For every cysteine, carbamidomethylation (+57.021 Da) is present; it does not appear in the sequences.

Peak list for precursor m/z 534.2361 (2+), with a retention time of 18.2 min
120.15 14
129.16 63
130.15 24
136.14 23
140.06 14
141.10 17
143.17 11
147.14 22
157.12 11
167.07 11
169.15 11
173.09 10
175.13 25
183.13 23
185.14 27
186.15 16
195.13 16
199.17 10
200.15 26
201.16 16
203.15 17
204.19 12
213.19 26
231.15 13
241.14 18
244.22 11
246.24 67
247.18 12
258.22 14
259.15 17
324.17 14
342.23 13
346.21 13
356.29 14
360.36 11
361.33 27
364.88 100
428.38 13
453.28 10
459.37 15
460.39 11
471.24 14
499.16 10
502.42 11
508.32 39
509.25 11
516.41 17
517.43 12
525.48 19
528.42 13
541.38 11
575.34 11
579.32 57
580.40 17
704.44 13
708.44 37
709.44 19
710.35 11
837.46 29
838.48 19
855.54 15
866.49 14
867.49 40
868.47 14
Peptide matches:
  ETEEAFDAR (near certain, 99%)
Elemental formula: C44H66N12O19 | Calculated monoisotopic mass: 1066.4567 Da | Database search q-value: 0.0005 | Source protein: Cytochrome c oxidase subunit 5A, mitochondrial (A0A913Y853) | Organism: Exaiptasia diaphana | Observed mass: 1066.458 Da | Order not shown by the fragments: E1-T2
Assigned peaks:
120.15 14 imm(F)
129.16 63 n/a
130.15 24 n/a
136.14 23 n/a
140.06 14 n/a
141.10 17 n/a
143.17 11 n/a
147.14 22 n/a
157.12 11 n/a
167.07 11 n/a
169.15 11 n/a
173.09 10 n/a
175.13 25 y1
183.13 23 n/a
185.14 27 n/a
186.15 16 n/a
195.13 16 n/a
199.17 10 n/a
200.15 26 n/a
201.16 16 n/a
203.15 17 a2
204.19 12 n/a
213.19 26 b2-H2O
231.15 13 b2
241.14 18 n/a
244.22 11 n/a
246.24 67 y2
247.18 12 n/a
258.22 14 n/a
259.15 17 n/a
324.17 14 n/a
342.23 13 b3-H2O
346.21 13 n/a
356.29 14 n/a
360.36 11 b3
361.33 27 y3
364.88 100 n/a
428.38 13 n/a
453.28 10 n/a
459.37 15 n/a
460.39 11 n/a
471.24 14 b4-H2O
499.16 10 n/a
502.42 11 n/a
508.32 39 y4
509.25 11 y4 M+1
516.41 17 n/a
517.43 12 n/a
525.48 19 parent-H2O++
528.42 13 n/a
541.38 11 n/a
575.34 11 n/a
579.32 57 y5
580.40 17 y5 M+1
704.44 13 n/a
708.44 37 y6
709.44 19 y6 M+1
710.35 11 n/a
837.46 29 y7
838.48 19 y7 M+1
855.54 15 n/a
866.49 14 n/a
867.49 40 n/a
868.47 14 n/a

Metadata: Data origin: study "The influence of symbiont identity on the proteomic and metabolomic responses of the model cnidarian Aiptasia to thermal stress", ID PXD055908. Sample: Exaiptasia diaphana. Sample details: material: host tissue fraction (symbionts removed). The peptides result from digestion with trypsin. Instrument: Orbitrap Fusion Lumos, HCD. Fragment masses are of low resolution, good to about 0.5 m/z.